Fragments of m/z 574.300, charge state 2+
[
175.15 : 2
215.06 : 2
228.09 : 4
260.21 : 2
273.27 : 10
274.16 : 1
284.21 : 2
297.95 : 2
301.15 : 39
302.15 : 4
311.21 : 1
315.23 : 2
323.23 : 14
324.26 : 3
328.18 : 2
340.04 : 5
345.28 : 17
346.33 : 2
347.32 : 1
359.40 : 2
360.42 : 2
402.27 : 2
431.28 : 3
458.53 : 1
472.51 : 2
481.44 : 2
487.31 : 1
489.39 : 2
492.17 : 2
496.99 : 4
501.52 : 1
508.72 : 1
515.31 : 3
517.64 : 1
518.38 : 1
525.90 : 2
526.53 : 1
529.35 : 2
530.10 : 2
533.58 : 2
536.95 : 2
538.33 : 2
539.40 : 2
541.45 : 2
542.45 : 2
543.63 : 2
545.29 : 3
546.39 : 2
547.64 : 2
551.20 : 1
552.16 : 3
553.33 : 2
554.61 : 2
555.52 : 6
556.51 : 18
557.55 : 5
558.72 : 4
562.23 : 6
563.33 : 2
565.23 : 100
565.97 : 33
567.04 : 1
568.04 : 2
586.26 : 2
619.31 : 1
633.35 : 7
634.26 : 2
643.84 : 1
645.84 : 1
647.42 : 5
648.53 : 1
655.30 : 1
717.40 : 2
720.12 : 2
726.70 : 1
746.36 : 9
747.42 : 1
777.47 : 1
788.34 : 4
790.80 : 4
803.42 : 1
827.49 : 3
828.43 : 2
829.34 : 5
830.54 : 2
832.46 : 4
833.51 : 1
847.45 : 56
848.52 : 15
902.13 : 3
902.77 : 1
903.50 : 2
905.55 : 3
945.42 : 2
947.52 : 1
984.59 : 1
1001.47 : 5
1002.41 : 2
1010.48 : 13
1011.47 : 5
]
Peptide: HYTIAMANVK - 0.99
Modified residues: none
Calculated monoisotopic mass: 1146.5856 Da
Matched intensity: 56%
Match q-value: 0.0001
Neutral mass: 1146.585 Da
Stretches of unproven order: N8-V9
Ions assigned: 431.28: y4; 562.23: y5; 633.35: y6; 746.36: y7; 847.45: y8; 1010.48: y9; 301.15: b2; 515.31: b4; 586.26: b5; 717.40: b6; 788.34: b7; 1001.47: b9; 228.09: y2-H2O; 545.29: y5-NH3; 829.34: y8-H2O; 273.27: a2 or y5-NH3++; 565.23: p-H2O++; 563.33: y5 M+1; 634.26: y6 M+1; 747.42: y7 M+1; 830.54: y8-H2O M+1; 848.52: y8 M+1; 1002.41: b9 M+1; 1011.47: y9 M+1

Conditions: Species in the dataset: Bathymodiolus thermophilus and Bathymodiolus azoricus. Conditions of this sample: material: gill tissue. The digesting enzyme was trypsin. Fragment masses are of low resolution, good to about 0.5 m/z.